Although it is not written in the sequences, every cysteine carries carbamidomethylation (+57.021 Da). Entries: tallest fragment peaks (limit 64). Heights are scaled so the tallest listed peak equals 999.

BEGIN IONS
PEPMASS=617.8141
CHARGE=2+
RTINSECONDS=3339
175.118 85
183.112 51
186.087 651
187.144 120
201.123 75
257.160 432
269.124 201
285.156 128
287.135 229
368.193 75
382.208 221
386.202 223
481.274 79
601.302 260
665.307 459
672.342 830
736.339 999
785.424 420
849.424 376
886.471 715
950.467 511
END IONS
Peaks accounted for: 175.118 = y1; 183.112 = internal VT-H2O; 186.087 = b3; 201.123 = internal VT; 257.160 = a4; 269.124 = internal ATN-H2O; 285.156 = b4; 287.135 = internal ATN; 368.193 = b5-H2O; 386.202 = b5; 481.274 = b6-H2O; 601.302 = y6-CH4SO; 665.307 = y6; 672.342 = y7-CH4SO; 736.339 = y7; 785.424 = b9; 849.424 = y8; 886.471 = y9-CH4SO; 950.467 = y9
Ranked matches:
1. GGAVTIATNM(+15.99)AGR, probability 0.99
Modified residues: oxidation on M10
Formula: C49H87N17O18S
Calculated mass: 1233.6136 Da
Bond coverage: 7 of 12
Measured neutral mass: 1233.614 Da
Order not shown by the fragments: G1-A3, T8-N9, M10-G12

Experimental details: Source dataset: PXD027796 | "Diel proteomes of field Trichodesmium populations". The sample was digested using trypsin. The measurements were made on Q Exactive HF.